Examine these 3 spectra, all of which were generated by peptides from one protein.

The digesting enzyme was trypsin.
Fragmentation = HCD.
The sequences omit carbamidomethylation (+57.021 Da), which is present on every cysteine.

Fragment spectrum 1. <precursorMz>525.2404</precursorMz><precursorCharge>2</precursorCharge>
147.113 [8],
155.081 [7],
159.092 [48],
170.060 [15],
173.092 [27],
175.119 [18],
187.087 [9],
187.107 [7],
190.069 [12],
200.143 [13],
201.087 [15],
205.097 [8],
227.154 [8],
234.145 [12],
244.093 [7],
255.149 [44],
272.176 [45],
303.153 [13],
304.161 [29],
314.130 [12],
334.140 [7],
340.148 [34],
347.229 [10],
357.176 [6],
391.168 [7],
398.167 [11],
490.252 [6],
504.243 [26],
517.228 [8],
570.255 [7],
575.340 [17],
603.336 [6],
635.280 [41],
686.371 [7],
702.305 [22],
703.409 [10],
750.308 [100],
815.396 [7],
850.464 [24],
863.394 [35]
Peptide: WLDMAEER 0.99
What each peak is: {"750.308": "y6", "159.092": "imm W", "272.176": "a2", "635.280": "y5", "863.394": "y7", "304.161": "y2", "173.092": "int AE-CO", "504.243": "y4", "175.119": "y1", "201.087": "int AE"}

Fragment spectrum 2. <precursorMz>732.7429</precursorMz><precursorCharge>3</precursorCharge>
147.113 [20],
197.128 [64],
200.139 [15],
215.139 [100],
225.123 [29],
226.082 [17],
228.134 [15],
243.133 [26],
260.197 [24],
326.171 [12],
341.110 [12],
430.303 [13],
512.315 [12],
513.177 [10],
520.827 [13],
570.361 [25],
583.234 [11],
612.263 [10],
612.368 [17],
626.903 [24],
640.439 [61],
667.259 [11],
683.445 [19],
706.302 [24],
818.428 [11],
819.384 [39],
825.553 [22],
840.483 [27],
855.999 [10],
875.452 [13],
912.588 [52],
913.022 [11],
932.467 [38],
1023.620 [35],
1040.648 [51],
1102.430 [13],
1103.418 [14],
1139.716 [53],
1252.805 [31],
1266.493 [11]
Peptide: ELENDETLLVQSGKPIGILK 0.99
What each peak is: {"215.139": "a2", "640.439": "y6", "1139.716": "y11", "912.588": "y9", "1040.648": "y10", "1023.620": "y10-NH3", "1252.805": "y12", "225.123": "b2-H2O", "243.133": "b2", "570.361": "y11++", "626.903": "y12++", "260.197": "y2", "825.553": "y8", "147.113": "y1", "683.445": "y13++", "228.134": "int VQ", "200.139": "int VQ-CO", "430.303": "y4", "875.452": "b16-NH3++", "520.827": "y10++", "512.315": "y10-NH3++", "913.022": "y17++", "583.234": "b5-H2O", "855.999": "y16++"}

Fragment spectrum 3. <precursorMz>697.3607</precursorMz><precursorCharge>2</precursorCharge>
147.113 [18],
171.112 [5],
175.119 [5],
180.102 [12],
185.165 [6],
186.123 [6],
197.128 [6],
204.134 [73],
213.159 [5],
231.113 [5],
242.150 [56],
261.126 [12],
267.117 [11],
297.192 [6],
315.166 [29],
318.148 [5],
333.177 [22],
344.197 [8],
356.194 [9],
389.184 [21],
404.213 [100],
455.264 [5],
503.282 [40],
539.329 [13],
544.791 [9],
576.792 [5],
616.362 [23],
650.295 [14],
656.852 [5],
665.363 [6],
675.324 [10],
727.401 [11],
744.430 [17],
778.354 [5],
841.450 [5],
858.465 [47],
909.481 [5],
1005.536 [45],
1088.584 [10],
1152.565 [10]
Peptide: AGLM(+15.99)FNQLVAEGK 0.99
What each peak is: {"404.213": "y4", "204.134": "y2", "242.150": "b3", "858.465": "y8", "1005.536": "y9", "503.282": "y5", "315.166": "y3-H2O", "616.362": "y6", "333.177": "y3", "389.184": "b4", "147.113": "y1", "744.430": "y7", "650.295": "b6", "261.126": "int LM(+15.99)", "727.401": "y7-NH3", "1152.565": "y10", "356.194": "int NQL", "544.791": "y10-CH4SO++", "186.123": "y2-H2O", "665.363": "precursor-CH4SO++", "185.165": "int LV-CO", "171.112": "int GL", "213.159": "int LV", "778.354": "b7", "318.148": "int GLM(+15.99)", "455.264": "int NQLV", "576.792": "y10++"}

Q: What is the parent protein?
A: Urocanate hydratase (hutU, Q6MJM2, Bdellovibrio bacteriovorus).

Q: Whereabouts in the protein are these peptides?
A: ELENDETLLVQSGKPIGILK (71-90), WLDMAEER (390-397), AGLMFNQLVAEGK (418-430).

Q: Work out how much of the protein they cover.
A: 41 of 552 residues, which is 7%.